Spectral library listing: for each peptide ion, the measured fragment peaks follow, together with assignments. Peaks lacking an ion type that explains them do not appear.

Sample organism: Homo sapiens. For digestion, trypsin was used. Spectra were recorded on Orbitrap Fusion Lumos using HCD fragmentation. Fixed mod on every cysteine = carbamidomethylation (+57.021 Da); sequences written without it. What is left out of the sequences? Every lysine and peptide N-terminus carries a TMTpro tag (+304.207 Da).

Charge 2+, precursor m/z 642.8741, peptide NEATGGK
305.214 | 66 = intact tag
419.257 | 62 = b1
451.320 | 83 = y1
508.341 | 61 = y2
548.299 | 83 = b2
565.362 | 83 = y3
619.336 | 78 = b3
634.360 | 82 = prec-NH3++
666.411 | 97 = y4
720.385 | 78 = b4
737.447 | 100 = y5
777.403 | 36 = b5
834.426 | 26 = b6
866.492 | 50 = y6
ID confidence: almost certain

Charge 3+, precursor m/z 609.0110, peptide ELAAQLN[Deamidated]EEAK
200.103 | 6 = AQ internal
245.076 | 8 = N[Deamidated]E internal
305.214 | 19 = intact tag
434.257 | 18 = b1
451.320 | 100 = y1
522.357 | 47 = y2
547.341 | 25 = b2
618.379 | 69 = b3
651.400 | 19 = y3
689.416 | 38 = b4
762.431 | 4 = y4-H2O
780.443 | 11 = y4
789.479 | 6 = a5
817.474 | 44 = b5
877.463 | 4 = y5-H2O
895.471 | 11 = y5
930.559 | 6 = b6
1008.555 | 4 = y6
ID confidence: almost certain

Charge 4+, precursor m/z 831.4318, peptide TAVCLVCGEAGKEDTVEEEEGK
241.082 | 16 = EE-H2O internal
254.674 | 7 = y2++
259.093 | 9 = EE internal
305.214 | 21 = intact tag
347.102 | 20 = CGE internal
406.262 | 9 = b1
451.320 | 57 = y1
477.300 | 24 = b2
508.341 | 100 = y2
576.368 | 49 = b3
619.375 | 12 = y3-H2O
637.384 | 50 = y3
736.398 | 76 = b4
766.426 | 30 = y4
849.482 | 89 = b5
895.470 | 13 = y5
928.007 | 12 = b12++
928.508 | 15 = b12++ isotope
948.551 | 67 = b6
971.008 | 7 = y12-NH3++
979.514 | 11 = y12++
980.015 | 16 = y12++ isotope
992.519 | 7 = b13++
1006.505 | 7 = y6-H2O
1024.511 | 25 = y6
1050.043 | 9 = b14++
1100.563 | 10 = b15++
1108.064 | 11 = y15++
1108.572 | 22 = b7
1179.571 | 11 = y16-NH3++
1188.079 | 20 = y16++
1294.644 | 7 = b9
ID confidence: almost certain